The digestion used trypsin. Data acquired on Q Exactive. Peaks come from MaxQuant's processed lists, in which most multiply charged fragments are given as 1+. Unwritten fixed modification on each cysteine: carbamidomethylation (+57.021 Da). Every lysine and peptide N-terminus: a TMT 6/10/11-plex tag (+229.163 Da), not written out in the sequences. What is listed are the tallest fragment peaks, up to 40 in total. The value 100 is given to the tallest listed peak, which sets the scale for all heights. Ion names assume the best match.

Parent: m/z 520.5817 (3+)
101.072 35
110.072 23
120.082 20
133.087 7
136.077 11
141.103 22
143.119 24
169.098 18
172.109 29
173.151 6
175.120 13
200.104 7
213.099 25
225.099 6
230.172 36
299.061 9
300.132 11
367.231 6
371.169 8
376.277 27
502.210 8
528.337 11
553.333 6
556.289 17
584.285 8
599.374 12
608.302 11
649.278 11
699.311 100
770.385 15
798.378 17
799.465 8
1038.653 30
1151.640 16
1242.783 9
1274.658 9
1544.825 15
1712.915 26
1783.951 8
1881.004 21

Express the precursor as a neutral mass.
1558.723 Da, obtained as 3 × (m/z − 1.00728).

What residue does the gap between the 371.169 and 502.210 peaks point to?
That is a gap of 131.041, so it matches methionine (M) (residue mass 131.040).

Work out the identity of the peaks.
110.072 imm(H)
120.082 imm(F)
213.099 y2
230.172 tag ion
300.132 y3
367.231 b1
371.169 y4
502.210 y5
556.289 a3
584.285 b3
649.278 y6
699.311 b4
770.385 a5
798.378 b5

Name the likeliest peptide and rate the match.
HGCDVIFMASHG [near certain]

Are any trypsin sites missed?
No missed sites.

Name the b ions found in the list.
b1, b3, b4 and b5.

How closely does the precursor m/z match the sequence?
We calculate m/z 520.5814, so the error is +0.6 ppm.